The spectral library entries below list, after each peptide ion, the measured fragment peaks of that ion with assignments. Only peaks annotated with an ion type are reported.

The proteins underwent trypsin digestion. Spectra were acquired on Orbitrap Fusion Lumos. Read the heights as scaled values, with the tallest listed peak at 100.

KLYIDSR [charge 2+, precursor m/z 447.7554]
101.107 7 = a1
136.076 7 = imm(Y)
175.118 15 = y1
224.175 7 = b2-H2O
225.161 6 = b2-NH3
245.125 9 = y2-NH3
262.150 100 = y2
360.153 8 = y3-NH3
377.180 9 = y3
439.240 6 = precursor-NH3²⁺
490.262 12 = y4
653.322 98 = y5
766.407 68 = y6
Assignment confidence: 99%

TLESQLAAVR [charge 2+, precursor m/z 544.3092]
101.071 9 = imm(Q)
175.119 9 = y1
187.144 88 = a2
215.139 29 = b2
344.182 5 = b3
345.223 8 = y3
416.261 20 = y4
529.345 20 = y5
657.403 15 = y6
744.440 42 = y7
855.468 8 = y8-H2O
856.455 4 = y8-NH3
873.477 100 = y8
Assignment confidence: 99%

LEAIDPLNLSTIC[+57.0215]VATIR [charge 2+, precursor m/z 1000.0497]
175.119 8 = y1
183.149 11 = internal PL-CO
201.124 3 = internal LS
211.144 10 = internal PL
213.086 5 = internal DP
215.139 19 = a2
243.134 54 = b2
296.160 4 = b3-H2O
314.170 48 = b3
325.184 19 = internal PLN
460.290 6 = y4
719.389 13 = y6
832.475 16 = y7
933.518 9 = y8
934.522 10 = y8 iso1
1020.551 45 = y9
1133.629 16 = y10
1247.669 36 = y11
1457.813 100 = y13
1572.854 20 = y14
Assignment confidence: 99%

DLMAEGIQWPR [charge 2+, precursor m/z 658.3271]
102.054 3 = imm(E)
104.053 22 = imm(M)
175.089 6 = internal MA-CO
175.118 8 = y1
201.123 65 = a2
203.084 7 = internal MA
229.118 49 = b2
255.144 6 = y2-NH3
258.106 3 = internal AEG
272.171 25 = y2
299.169 2 = internal GIQ
332.126 4 = internal MAE
360.157 15 = b3
431.195 4 = b4
441.222 3 = y3-NH3
458.249 18 = y3
586.307 28 = y4
699.396 9 = y5
756.415 76 = y6
885.457 64 = y7
956.491 100 = y8
1087.532 40 = y9
Assignment confidence: 99%